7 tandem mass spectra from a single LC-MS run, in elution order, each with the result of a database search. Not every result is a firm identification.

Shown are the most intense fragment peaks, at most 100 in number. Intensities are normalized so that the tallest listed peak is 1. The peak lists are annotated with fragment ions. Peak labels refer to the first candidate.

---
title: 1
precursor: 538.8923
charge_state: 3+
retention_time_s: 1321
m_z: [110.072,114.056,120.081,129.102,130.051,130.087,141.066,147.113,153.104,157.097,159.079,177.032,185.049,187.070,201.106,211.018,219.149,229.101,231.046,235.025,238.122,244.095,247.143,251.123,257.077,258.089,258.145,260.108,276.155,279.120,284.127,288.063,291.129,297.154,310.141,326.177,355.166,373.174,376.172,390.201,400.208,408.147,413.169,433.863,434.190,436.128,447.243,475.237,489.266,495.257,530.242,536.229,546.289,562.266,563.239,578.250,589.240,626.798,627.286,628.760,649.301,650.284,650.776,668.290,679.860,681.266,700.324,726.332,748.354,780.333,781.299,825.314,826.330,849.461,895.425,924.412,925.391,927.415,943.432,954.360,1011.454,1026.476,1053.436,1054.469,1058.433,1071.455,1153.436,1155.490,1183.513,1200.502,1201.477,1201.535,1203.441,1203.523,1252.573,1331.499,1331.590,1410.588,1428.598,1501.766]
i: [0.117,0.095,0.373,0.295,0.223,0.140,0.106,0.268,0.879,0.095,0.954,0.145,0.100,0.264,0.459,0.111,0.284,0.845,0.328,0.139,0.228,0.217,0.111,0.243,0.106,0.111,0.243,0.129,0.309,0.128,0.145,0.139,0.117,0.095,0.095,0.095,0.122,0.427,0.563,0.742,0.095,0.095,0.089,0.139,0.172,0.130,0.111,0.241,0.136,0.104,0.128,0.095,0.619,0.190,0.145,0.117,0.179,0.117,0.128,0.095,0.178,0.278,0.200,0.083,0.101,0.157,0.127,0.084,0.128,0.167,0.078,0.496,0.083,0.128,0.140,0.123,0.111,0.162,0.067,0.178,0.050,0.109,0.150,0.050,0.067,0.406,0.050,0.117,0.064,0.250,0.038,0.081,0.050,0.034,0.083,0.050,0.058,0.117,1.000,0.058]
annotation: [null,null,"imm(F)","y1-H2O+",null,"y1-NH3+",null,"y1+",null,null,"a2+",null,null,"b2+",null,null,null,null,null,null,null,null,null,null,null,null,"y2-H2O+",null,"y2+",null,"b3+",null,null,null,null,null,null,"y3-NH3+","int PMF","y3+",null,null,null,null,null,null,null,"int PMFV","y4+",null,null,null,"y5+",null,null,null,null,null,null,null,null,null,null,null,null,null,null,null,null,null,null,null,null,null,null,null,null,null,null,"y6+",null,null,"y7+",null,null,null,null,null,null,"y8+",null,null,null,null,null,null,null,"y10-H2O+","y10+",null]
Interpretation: DAPMFVC[Glutathione]GVNEK (prob. 85%); something unlisted (prob. 15%)
Modified residues: glutathionylation on C7
Mass error: +1.7 ppm
Precursor neutral mass: 1613.655 Da

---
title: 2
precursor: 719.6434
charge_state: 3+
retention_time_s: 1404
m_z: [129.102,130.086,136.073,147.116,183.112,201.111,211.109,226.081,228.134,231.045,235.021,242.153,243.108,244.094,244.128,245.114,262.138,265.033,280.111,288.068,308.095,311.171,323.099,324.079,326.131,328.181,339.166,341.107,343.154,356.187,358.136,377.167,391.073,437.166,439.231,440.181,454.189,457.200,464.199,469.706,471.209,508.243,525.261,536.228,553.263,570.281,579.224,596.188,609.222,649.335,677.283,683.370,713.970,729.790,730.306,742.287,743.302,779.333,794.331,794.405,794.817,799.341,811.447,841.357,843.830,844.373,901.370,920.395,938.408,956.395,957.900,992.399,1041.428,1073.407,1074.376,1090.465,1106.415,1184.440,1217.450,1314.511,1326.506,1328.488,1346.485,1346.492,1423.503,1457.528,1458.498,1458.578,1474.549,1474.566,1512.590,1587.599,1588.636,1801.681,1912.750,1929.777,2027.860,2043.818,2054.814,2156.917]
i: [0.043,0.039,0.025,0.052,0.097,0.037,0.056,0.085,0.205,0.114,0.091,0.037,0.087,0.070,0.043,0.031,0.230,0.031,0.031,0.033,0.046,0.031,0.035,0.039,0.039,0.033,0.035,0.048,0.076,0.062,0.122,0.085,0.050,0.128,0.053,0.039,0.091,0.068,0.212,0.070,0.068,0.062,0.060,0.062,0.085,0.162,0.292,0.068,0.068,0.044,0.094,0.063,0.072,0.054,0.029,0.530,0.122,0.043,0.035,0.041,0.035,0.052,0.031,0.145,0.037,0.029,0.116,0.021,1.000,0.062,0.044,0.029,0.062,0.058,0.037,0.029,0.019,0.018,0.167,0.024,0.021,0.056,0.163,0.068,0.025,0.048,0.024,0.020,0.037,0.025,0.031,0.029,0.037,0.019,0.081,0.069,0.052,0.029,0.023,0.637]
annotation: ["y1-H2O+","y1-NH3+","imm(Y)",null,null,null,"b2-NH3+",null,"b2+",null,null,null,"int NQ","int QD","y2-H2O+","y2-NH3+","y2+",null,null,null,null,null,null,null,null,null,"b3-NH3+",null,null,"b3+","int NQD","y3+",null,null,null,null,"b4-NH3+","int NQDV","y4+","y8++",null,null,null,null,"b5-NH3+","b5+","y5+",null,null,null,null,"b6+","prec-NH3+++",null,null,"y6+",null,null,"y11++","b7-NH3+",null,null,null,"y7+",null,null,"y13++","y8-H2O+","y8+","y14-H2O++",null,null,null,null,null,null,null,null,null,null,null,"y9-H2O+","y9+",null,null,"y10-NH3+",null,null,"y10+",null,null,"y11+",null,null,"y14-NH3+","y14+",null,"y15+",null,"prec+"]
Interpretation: LNQDVLQC[Glutathione]PVYDSDDK (prob. 90%)
Modified residues: glutathionylation on C8
Mass error: +2.1 ppm
Precursor neutral mass: 2155.908 Da

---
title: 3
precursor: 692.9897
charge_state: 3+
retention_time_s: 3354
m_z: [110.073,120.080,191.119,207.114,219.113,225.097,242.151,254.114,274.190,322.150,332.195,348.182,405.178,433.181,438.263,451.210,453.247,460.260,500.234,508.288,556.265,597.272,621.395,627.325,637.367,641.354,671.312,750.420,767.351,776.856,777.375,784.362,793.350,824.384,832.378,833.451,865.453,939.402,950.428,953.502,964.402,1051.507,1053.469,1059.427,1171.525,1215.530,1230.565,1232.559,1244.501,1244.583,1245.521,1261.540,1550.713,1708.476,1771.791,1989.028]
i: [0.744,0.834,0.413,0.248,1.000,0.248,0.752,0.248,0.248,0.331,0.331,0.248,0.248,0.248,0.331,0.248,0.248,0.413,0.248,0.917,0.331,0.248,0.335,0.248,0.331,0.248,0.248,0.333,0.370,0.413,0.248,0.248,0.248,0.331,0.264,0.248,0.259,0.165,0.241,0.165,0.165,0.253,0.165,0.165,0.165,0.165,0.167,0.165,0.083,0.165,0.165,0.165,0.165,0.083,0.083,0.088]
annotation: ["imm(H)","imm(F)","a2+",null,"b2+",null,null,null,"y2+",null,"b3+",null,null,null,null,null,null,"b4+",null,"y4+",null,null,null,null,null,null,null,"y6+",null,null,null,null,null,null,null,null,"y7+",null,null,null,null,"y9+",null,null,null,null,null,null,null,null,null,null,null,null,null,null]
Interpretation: AFLQPS[Phospho]HYDADEIAYVR at M+2 (prob. 45%); AFLQPSHY[Phospho]DADEIAYVR at M+2 (prob. 25%); something unlisted (prob. 30%)
Positional isomers that this scan does not fully resolve.
Precursor neutral mass: 2075.947 Da (M+2 peak)

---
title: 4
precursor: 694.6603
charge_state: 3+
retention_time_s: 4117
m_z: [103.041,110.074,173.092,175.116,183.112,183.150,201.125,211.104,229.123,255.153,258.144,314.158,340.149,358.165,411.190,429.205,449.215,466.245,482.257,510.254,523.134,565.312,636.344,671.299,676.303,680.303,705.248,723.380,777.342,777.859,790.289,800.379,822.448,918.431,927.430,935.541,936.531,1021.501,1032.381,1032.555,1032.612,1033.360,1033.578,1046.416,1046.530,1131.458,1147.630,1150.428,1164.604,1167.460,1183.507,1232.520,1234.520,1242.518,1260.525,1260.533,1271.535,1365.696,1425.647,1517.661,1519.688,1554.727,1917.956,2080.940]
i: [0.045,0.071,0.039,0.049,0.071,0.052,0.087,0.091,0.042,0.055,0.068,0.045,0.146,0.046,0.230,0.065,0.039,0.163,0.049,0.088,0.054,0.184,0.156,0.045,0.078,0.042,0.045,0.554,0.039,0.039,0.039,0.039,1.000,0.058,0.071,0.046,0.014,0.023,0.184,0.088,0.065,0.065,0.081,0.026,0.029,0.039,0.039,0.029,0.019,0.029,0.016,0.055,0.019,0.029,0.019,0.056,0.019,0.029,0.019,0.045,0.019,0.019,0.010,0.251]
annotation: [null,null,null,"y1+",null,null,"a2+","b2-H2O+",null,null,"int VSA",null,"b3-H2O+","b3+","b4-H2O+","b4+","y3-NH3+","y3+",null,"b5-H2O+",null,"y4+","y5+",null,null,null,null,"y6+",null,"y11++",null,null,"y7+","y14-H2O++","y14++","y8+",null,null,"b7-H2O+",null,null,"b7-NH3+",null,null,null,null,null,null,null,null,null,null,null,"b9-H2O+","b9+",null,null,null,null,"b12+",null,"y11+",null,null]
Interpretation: EVEAVC[Glutathione]NPIVSAVYQR (prob. 85%); something unlisted (prob. 15%)
Modified residues: glutathionylation on C6
Mass error: +1.6 ppm
Precursor neutral mass: 2080.959 Da

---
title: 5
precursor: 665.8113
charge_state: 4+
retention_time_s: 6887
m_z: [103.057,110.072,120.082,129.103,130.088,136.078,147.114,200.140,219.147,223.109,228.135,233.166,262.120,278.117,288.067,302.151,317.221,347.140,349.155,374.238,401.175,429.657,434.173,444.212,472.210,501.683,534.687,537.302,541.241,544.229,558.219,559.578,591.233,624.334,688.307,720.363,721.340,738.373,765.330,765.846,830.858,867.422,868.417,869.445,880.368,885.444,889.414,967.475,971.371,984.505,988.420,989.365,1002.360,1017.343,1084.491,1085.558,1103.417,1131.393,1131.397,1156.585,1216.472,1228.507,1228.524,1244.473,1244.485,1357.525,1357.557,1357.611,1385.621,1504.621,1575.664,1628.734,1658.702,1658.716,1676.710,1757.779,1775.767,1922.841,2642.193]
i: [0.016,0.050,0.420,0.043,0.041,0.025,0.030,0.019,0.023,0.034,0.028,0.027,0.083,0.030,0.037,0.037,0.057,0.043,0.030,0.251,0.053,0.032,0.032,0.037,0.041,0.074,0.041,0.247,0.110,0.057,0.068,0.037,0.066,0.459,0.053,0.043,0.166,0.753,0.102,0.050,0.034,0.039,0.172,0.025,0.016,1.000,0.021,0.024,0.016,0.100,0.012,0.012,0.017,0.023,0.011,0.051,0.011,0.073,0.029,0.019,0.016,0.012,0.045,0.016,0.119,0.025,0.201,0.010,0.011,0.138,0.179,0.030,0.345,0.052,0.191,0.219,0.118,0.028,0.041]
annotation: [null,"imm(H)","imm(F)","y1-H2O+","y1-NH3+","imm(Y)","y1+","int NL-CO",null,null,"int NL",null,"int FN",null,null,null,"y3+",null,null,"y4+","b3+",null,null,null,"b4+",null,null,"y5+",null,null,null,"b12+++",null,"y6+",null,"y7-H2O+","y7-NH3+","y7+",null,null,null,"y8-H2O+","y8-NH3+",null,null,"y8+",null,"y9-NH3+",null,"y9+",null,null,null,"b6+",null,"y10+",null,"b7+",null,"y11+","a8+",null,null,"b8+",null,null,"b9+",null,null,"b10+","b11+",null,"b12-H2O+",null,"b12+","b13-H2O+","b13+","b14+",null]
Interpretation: RDEAC[Glutathione]HNLLFATVFNSYGGLK (prob. 85%); something unlisted (prob. 15%)
Modified residues: glutathionylation on C5
Mass error: +0.1 ppm
Precursor neutral mass: 2659.216 Da

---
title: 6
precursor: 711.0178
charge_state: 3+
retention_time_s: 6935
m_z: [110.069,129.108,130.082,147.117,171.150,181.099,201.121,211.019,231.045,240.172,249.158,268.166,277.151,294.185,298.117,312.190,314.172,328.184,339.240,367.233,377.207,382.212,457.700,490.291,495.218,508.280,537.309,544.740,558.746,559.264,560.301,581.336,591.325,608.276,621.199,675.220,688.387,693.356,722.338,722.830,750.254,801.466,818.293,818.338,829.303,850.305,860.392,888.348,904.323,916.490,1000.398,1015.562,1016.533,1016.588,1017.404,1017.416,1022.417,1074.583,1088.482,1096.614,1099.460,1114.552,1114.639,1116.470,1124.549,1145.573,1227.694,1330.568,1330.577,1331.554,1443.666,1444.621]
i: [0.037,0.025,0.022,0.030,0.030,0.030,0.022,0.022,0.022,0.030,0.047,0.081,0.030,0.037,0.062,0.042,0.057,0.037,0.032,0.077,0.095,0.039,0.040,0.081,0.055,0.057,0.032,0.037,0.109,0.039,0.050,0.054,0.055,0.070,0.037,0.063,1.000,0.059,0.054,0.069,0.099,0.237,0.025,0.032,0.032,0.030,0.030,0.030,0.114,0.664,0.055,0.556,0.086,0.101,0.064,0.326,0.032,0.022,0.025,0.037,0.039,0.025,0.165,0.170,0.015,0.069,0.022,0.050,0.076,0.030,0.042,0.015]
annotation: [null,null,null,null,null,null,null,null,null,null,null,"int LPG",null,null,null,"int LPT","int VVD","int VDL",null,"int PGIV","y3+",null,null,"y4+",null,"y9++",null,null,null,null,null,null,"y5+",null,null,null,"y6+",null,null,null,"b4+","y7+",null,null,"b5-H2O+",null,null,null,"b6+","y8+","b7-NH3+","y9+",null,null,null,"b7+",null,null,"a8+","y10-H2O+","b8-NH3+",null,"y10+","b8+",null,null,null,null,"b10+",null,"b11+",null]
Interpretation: NC[Glutathione]NLPGIVVDLPTLTEK (prob. 85%); something unlisted (prob. 15%)
Modified residues: glutathionylation on C2
Mass error: -1.0 ppm
Precursor neutral mass: 2130.032 Da

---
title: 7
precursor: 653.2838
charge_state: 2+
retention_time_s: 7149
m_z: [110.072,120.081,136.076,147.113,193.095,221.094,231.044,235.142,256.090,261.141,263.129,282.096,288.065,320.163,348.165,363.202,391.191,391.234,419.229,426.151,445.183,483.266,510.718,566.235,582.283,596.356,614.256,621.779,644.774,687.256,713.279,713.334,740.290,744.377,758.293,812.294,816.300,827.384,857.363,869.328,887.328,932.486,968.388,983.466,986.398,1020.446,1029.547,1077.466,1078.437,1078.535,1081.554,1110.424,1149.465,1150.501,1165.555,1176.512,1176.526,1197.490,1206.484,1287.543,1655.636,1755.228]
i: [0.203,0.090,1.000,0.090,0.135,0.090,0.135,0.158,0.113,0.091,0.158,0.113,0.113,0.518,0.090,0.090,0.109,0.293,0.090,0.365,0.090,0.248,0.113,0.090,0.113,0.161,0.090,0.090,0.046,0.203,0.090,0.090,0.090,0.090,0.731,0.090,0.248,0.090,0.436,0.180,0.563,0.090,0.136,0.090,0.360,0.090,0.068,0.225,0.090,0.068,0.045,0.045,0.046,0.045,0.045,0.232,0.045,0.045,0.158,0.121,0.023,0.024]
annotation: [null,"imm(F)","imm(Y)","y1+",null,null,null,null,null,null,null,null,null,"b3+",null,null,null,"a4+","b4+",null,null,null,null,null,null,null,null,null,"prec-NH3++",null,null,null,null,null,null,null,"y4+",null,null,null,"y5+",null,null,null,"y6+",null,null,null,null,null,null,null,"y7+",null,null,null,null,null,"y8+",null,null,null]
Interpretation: VGYVANFC[Glutathione]K (prob. 85%); something unlisted (prob. 15%)
Modified residues: glutathionylation on C8
Mass error: +0.1 ppm
Precursor neutral mass: 1304.553 Da

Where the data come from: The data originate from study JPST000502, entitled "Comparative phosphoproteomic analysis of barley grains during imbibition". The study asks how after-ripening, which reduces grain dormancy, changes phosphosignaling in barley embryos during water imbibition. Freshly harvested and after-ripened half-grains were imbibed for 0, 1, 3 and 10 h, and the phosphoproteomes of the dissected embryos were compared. The sample was digested using trypsin. Instrument used: TripleTOF 5600.